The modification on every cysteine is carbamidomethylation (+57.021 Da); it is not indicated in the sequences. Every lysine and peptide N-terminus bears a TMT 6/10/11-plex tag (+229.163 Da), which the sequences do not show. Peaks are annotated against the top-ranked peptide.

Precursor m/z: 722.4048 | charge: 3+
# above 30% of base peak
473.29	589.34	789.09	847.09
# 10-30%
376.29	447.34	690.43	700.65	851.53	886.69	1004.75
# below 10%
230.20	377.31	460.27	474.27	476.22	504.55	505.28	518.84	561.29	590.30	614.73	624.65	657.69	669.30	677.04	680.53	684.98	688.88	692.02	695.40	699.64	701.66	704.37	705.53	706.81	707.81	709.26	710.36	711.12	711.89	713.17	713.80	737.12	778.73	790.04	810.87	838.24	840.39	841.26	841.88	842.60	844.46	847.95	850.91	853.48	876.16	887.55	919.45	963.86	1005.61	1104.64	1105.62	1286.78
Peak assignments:
- y1+, 376.29
- y2+, 473.29
- y6+, 919.45
- y10++, 692.02
- y12++, 789.09
- y13++, 853.48
- b2+, 460.27
- b3+, 589.34
- b7++, 518.84
- b13++, 847.09
- b14-H2O++, 886.69
- a3+, 561.29
- y1+ isotope, 377.31
- y2+ isotope, 474.27
- b3+ isotope, 590.30
Rank 1: TEEPPPRPLPFSDPK [confident]
Modifications: only the fixed ones | Formula: C94[13C]8H159N21[15N]2O28 | Share of listed intensity explained: 50% | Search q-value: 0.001 | Protein: Signal-induced proliferation-associated 1-like protein 3 (SIPA1L3, O60292) | Species: Homo sapiens | Neutral mass: 2164.193 Da | Residues the ladder does not order: T1-E2, P6-R7, P8-L9, P10-D13

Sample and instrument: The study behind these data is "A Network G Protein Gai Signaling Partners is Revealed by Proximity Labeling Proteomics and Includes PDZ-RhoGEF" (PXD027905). The biological source of the sample is Homo sapiens. The digestion used trypsin. MS instrument: Orbitrap Fusion | fragmentation: CID. The fragment scans are low resolution (about ±0.5 m/z).